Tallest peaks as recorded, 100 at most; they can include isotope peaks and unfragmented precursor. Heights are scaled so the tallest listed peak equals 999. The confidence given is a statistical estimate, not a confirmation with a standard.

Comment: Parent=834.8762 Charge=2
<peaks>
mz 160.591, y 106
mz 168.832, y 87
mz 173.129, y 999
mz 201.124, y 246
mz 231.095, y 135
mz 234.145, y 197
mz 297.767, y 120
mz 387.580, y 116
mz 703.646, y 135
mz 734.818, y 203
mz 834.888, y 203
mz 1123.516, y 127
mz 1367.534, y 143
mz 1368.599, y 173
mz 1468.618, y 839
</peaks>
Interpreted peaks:
234.145,y2
1123.516,y10
1468.618,y13
734.818,y13++
201.124,b2
173.129,a2
Call: TVTDEDDDKDSTLSK
Conf.: tentative, 60%
Could also be: none of these [tentative, 40%]

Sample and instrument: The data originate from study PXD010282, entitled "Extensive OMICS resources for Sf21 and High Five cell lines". The study covers Spodoptera frugiperda and Trichoplusia ni. Conditions of this sample: strain: High Five; material: cells; extract: tryptic peptides, high pH reversed-phase prefractionated; method: MaxQuant Andromeda peak list, HCD FTMS. The sample was digested using trypsin. These are deconvoluted peaks, so an ion of higher charge, the precursor included, can appear at its 1+ m/z.